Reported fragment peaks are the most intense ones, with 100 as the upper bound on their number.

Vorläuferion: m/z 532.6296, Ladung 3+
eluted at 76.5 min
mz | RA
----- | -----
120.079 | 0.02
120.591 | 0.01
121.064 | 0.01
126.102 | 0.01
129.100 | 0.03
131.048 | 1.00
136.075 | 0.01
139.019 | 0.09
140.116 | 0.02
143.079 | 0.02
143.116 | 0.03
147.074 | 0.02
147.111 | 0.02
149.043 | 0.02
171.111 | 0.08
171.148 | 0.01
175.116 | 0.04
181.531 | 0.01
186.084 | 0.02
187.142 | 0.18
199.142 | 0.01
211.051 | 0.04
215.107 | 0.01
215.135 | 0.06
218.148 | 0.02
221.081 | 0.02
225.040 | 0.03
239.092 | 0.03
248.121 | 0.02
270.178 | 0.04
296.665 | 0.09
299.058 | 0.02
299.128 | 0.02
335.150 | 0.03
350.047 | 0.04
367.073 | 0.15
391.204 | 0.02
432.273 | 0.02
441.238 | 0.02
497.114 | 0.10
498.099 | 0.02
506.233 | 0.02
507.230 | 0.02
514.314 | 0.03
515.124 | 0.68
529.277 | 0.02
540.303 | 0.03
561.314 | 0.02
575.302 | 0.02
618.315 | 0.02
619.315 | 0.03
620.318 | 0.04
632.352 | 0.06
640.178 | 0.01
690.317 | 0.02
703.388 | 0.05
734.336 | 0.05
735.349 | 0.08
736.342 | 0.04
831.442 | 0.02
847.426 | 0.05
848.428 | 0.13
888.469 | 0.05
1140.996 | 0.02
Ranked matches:
#1 VAVVGGGPAGGAAAETLAK	highly likely, 90%
Modified residues: none
Chemical formula: C69H118N20O23
Calculated monoisotopic mass: 1594.8679 Da
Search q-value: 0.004
Ions assigned:
ion	m/z
b2+	171.11
y6+	632.35
y10+	888.47
y7+	703.39
b3+	270.18
a2+	143.12
y1-H2O+	129.10
b7+	540.30
y4+	432.27
y5+	561.31
y9+	831.44
y2+	218.15
y1+	147.11

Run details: Recorded for this sample: organism: Nicotiana benthamiana. The peptides result from digestion with trypsin. Spectra from Orbitrap Exploris 480, fragmentation method HCD.